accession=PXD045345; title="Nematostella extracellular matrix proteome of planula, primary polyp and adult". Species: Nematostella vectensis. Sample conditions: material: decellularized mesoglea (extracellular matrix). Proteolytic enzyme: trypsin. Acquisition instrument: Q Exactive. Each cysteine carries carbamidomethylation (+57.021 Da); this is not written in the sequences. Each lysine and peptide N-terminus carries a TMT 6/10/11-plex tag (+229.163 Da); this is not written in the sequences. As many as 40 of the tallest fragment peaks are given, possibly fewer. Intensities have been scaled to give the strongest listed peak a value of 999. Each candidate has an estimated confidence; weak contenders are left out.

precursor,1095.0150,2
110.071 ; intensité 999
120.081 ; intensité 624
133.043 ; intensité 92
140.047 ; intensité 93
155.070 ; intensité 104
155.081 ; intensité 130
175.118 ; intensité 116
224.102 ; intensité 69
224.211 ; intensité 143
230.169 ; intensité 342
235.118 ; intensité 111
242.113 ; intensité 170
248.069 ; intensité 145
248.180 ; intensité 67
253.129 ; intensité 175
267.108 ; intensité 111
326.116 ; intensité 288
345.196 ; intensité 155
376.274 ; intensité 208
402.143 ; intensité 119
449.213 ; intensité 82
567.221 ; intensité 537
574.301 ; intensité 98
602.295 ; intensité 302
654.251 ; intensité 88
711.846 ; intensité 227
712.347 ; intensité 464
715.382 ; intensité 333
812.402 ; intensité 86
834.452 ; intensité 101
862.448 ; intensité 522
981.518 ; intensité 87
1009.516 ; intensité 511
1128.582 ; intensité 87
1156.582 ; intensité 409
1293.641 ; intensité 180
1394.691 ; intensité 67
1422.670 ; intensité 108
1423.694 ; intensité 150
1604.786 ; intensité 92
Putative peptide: DQELFFFHELSPGSCF
Certainty: 0.99
Other possibilities: none found
Formula: C99[13C]4H142N21[15N]O29S; Explained intensity: 78%; Bonds covered: 11 of 15; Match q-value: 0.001; From protein: threonine--tRNA ligase (NEMVEDRAFT_v1g219591, A7SYN6); Residues: 165-180; Residues the ladder does not order: Q2-E3, P12-S14, C15-F16
Annotated peaks: 110.071 imm(H), 120.081 imm(F), 133.043 imm(C(cam)), 155.081 PG internal, 224.102 SPG-18 internal, 230.169 cleaved tag, 242.113 SPG internal, 248.069 SC internal, 267.108 HE internal, 326.116 y2, 345.196 b1, 402.143 PGSC internal, 567.221 y5, 574.301 a3, 602.295 b3, 654.251 y6, 711.846 b9^2, 715.382 b4, 834.452 a5, 862.448 b5, 981.518 a6, 1009.516 b6, 1128.582 a7, 1156.582 b7, 1293.641 b8, 1604.786 b11-18